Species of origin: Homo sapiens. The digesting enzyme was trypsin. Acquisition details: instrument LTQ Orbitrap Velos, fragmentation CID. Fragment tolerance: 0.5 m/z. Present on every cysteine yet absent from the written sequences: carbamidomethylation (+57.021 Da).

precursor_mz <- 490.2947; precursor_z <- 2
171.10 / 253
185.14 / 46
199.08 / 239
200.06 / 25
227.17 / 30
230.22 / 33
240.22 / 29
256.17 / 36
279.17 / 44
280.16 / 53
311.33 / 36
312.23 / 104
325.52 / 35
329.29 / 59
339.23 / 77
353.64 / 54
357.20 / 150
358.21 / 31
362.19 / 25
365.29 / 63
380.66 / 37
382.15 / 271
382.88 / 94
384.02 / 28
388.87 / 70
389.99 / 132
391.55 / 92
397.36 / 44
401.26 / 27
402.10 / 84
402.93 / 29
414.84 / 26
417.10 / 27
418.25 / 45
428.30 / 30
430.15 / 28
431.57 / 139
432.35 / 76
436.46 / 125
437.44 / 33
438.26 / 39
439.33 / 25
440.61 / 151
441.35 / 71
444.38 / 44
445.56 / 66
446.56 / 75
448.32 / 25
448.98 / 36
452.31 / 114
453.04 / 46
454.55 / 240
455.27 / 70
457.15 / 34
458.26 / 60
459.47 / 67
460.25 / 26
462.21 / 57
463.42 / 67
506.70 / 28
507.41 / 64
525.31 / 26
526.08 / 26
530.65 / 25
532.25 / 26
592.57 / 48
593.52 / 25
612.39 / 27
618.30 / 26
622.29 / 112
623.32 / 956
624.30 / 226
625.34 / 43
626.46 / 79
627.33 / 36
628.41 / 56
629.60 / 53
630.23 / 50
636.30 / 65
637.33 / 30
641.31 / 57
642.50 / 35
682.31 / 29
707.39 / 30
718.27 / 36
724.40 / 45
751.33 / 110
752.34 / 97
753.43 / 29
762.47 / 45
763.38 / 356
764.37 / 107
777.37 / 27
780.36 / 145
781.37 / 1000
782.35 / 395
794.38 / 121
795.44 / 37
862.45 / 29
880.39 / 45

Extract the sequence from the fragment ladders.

The neutral mass is 978.575 Da for the 2+ precursor at m/z 490.2947.

Take water plus a proton (19.018) as the start and read the y series from the C-terminus:
y 185.14: +166.12 = a stretch of undetermined residues
y 623.32: +438.18 = a stretch of undetermined residues
y 724.40: +101.08 = T
y 781.37: +56.97 = G
Difference between MH+ and the last y ion: 198.21 = a gap that could be P + T, or V + V

b-ion series, N-terminus onward, starting at 1.007 (a proton):
b2 199.08: +198.07 = a gap that could be P + T, or V + V
b3 256.17: +57.09 = G
b4 357.20: +101.03 = T
b 682.31: +325.11 = a stretch of undetermined residues
Final b -> MH+ less water: 279.26 = a stretch of undetermined residues

Given the precursor mass, the b ion at 682.31 and the y ion at 185.14 break bonds that are 113.14 apart: L/I

Sequence with mass gaps: <gap 198.07>GT<gap 325.11>L<gap 166.12>. I and L are not distinguished.

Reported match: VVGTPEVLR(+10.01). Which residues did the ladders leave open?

The gap of 198.07 is VV, calculated 198.137.
The gap of 325.11 is PEV, calculated 325.164.
The gap of 166.12 is R(+10.01), calculated 166.109.
Total: 978.574 Da calculated, 978.575 Da from the precursor.

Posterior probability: 99%
Interpreted peaks:
m/z 171.10: a2
m/z 185.14: y1
m/z 199.08: b2
m/z 256.17: b3
m/z 280.16: y2-H2O
m/z 312.23: y5++
m/z 339.23: b4-H2O
m/z 357.20: b4
m/z 358.21: b4 iso1
m/z 382.15: y7-H2O++
m/z 623.32: y5
m/z 624.30: y5 iso1
m/z 682.31: b7
m/z 707.39: y6-NH3
m/z 724.40: y6
m/z 763.38: y7-H2O
m/z 777.37: b8-H2O
m/z 781.37: y7
m/z 782.35: y7 iso1
m/z 862.45: y8-H2O